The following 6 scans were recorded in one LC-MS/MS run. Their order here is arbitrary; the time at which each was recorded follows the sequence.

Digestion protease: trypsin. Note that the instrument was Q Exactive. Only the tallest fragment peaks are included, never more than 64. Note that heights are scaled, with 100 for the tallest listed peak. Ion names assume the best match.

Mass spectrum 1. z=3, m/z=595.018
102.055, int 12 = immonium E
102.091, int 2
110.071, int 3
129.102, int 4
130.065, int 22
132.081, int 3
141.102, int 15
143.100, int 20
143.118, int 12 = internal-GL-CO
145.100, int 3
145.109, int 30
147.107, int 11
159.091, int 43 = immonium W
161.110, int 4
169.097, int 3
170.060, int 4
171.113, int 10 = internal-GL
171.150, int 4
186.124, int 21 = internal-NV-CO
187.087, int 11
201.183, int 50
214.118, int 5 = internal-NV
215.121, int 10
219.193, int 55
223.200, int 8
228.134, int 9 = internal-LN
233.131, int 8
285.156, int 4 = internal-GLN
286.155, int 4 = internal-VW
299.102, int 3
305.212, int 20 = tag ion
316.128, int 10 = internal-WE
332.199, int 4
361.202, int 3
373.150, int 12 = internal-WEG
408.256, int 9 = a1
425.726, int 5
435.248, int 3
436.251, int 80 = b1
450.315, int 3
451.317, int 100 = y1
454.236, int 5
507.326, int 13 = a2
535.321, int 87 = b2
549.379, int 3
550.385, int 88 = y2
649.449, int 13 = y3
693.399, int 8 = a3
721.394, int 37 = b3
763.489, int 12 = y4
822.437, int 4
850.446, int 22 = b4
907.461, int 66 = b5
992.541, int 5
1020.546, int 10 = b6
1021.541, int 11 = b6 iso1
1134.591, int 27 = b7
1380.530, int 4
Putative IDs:
  (+304.21)-MVWEGLNVVK(+304.21)	high
Elution time: 53.2 minutes

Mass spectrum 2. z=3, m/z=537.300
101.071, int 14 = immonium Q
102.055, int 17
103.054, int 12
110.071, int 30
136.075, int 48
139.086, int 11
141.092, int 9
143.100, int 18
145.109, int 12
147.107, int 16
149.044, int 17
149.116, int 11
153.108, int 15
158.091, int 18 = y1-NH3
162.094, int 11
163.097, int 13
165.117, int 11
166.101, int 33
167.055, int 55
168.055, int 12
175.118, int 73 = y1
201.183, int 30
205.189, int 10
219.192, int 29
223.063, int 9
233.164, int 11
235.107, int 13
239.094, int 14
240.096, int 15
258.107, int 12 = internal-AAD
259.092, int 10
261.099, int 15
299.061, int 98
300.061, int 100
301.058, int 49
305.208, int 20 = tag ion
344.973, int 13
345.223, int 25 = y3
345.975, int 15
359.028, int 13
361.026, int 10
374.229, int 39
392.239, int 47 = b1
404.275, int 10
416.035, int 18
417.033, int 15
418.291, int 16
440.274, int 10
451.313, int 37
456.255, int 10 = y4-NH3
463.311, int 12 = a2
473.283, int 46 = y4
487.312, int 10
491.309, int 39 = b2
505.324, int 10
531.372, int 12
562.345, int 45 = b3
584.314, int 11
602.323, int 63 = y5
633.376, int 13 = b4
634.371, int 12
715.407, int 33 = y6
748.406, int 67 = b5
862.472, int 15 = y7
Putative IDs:
  (+304.21)-SVAADFIQ(+0.98)QGIR	high
Elution time: 50.2 minutes

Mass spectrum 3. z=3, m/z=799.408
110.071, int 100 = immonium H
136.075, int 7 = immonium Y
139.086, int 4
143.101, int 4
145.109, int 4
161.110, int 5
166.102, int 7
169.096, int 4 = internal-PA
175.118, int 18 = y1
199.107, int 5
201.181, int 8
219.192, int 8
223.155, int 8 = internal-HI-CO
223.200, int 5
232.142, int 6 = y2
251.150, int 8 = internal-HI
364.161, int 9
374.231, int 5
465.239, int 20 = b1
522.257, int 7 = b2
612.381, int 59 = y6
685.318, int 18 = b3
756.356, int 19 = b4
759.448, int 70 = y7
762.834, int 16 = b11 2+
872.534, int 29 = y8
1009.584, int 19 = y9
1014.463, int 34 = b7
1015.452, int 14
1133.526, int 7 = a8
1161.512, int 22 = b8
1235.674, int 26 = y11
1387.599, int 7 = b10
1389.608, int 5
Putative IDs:
  (+304.21)-C(+57.02)GYAGSNFPEHIFPALVGR	high
Elution time: 54.5 minutes

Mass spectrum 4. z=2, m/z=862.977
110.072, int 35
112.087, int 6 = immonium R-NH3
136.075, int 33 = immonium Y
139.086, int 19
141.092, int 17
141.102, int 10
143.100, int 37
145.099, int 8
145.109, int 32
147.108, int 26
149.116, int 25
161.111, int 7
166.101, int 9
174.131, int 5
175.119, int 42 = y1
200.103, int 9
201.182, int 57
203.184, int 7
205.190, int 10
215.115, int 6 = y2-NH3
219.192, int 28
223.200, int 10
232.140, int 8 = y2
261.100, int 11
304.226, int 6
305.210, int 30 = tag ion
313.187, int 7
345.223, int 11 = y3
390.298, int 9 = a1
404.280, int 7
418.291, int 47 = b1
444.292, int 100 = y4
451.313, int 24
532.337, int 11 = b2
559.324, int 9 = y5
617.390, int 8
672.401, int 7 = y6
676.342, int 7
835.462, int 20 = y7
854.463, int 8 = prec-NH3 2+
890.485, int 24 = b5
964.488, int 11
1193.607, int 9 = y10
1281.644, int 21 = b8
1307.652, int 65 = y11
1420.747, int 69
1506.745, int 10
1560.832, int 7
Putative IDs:
  (+304.21)-INTQEYLDVLGR	high
Elution time: 50.8 minutes

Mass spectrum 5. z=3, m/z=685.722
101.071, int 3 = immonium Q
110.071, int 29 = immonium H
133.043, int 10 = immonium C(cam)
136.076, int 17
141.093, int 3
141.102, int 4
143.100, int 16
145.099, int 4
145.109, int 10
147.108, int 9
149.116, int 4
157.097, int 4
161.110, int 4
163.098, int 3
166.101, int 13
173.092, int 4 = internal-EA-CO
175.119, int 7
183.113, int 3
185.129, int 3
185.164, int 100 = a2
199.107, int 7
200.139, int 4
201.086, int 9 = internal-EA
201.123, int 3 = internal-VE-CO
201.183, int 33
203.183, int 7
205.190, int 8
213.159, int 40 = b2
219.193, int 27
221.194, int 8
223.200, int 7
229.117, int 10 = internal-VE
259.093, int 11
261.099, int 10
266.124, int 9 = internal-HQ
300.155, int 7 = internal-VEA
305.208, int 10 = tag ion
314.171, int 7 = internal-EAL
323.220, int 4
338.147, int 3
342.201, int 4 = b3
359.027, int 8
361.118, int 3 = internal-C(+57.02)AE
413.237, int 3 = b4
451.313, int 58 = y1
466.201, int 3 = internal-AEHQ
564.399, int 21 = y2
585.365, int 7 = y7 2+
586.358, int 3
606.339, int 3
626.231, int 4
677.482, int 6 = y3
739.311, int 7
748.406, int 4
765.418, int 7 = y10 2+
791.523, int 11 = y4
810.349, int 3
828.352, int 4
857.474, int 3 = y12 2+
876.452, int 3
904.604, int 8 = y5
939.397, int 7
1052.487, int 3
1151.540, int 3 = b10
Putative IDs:
  LVEALC(+57.02)AEHQINLIK(+304.21)	high
Elution time: 39.0 minutes

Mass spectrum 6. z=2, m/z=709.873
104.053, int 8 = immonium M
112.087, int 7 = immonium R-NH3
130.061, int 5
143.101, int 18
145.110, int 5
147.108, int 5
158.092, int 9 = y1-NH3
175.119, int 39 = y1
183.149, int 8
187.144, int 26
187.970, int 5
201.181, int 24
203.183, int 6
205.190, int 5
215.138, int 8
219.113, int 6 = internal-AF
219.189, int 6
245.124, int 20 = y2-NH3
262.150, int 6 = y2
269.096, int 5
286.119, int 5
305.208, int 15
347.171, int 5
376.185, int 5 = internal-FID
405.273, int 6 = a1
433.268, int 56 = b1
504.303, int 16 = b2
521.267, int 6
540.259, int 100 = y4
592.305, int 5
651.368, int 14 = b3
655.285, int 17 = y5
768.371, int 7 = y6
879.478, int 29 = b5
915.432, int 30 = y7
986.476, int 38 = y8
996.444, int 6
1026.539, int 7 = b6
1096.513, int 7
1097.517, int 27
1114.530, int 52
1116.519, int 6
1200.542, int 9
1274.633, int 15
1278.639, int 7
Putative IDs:
  (+304.21)-QAFIDFMSR	high
Elution time: 53.5 minutes